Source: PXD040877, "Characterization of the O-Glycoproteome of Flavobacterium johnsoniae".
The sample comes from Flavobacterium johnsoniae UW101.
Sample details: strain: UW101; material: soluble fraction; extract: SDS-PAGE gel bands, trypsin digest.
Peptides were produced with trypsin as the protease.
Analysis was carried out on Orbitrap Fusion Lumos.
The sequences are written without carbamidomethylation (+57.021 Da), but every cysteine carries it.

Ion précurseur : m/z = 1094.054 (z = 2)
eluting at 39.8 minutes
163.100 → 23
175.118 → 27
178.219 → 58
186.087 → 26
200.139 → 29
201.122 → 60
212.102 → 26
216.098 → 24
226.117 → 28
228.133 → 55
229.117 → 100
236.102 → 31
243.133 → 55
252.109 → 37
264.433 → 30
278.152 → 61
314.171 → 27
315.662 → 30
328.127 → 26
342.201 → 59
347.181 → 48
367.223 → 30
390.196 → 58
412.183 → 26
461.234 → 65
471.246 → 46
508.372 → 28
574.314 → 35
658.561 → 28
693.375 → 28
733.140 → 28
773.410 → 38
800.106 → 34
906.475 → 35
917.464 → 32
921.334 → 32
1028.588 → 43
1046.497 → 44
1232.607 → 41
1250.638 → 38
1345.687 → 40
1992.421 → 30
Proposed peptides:
* DLLEAQTALSVEQTNLANEK - 99%
PTMs: none
Molecular formula: C92H155N25O36
Share of listed intensity explained: 37%
Backbone bonds with an ion: 10 of 19
Source protein: Efflux transporter, RND family, MFP subunit (Fjoh_4484, A5FBD5)
Protein positions: 141-160
Organism: Flavobacterium johnsoniae
Order taken from the database: D1-L2, A5-A8, S10-V11, Q13-N15, N18-K20
Peak assignments: y3 = 390.196, y4 = 461.234, y5 = 574.314, y8 = 917.464, y9 = 1046.497, y11 = 1232.607, y12 = 1345.687, b2 = 229.117, b3 = 342.201, b4 = 471.246, a2 = 201.122, int(LEA) = 314.171